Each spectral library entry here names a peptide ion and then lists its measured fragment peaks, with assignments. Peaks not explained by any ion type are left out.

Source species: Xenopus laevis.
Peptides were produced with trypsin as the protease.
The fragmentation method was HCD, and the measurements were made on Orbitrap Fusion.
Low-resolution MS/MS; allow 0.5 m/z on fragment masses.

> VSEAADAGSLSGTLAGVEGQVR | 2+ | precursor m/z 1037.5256
175.1	236	y1
187.1	212	b2
359.1	171	a4
440.0	187	b5-H2O
458.2	188	b5
545.2	172	a6
573.1	175	b6
588.3	231	y5
687.3	253	y6
744.3	465	y7
745.3	211	y7 isotope
770.2	182	b9-H2O
788.4	187	b9
815.3	329	y8
928.3	221	y9
1086.5	664	y11
1156.6	205	y12-NH3
1173.5	999	y12
1174.5	514	y12 isotope
1286.4	277	y13
1287.4	245	y13 isotope
1373.6	220	y14
1374.7	183	y14 isotope
1430.7	492	y15
1501.6	290	y16
1616.6	173	y17
Confidence in the match: confident

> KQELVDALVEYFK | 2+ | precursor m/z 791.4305
129.1	999	y1-H2O
136.0	403	Imm-Y
147.0	225	y1
240.1	140	b2-NH3
294.2	248	y2
386.2	150	b3
457.0	338	y3
458.2	141	y3 isotope
568.2	125	y4-H2O
586.1	219	y4
598.2	104	b5
685.5	372	y5
869.4	285	y7
897.4	127	b8
984.4	321	y8
985.4	197	y8 isotope
996.4	115	b9
1083.5	280	y9
1084.4	180	y9 isotope
1125.5	153	b10
1196.6	195	y10
1197.5	164	y10 isotope
1325.6	267	y11
1326.6	228	y11 isotope
1453.7	157	y12
1454.7	113	y12 isotope
Confidence in the match: confident

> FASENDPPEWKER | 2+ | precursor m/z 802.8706
157.2	37	y1-H2O
175.1	73	y1
191.1	79	a2
219.2	89	b2
288.1	46	b3-H2O
304.1	54	y2
306.2	46	b3
417.0	59	b4-H2O
471.3	323	y7^2+
618.3	82	y4
647.0	59	b6-NH3
664.2	120	b6
693.8	119	y11^2+
747.2	48	y5
844.3	95	y6
845.4	57	y6 isotope
924.4	47	y7-NH3
941.4	999	y7
942.4	394	y7 isotope
1056.3	44	y8
1057.4	32	y8 isotope
1153.5	46	y9-NH3
1170.4	54	y9
Confidence in the match: confident

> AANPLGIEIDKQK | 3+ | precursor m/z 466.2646
129.0	999	y1-H2O or b3^2+
147.0	384	y1
229.1	145	a3
258.2	167	y2-NH3
381.2	180	y6^2+ or y10^3+
386.1	170	y3-NH3
522.3	134	y9^2+
571.3	175	y10^2+
631.3	236	y5
760.3	199	y6
761.3	90	y6 isotope
766.3	80	b8
913.4	58	y8-NH3
930.4	276	y8
931.4	150	y8 isotope
1043.6	99	y9
1044.5	64	y9 isotope
Confidence in the match: confident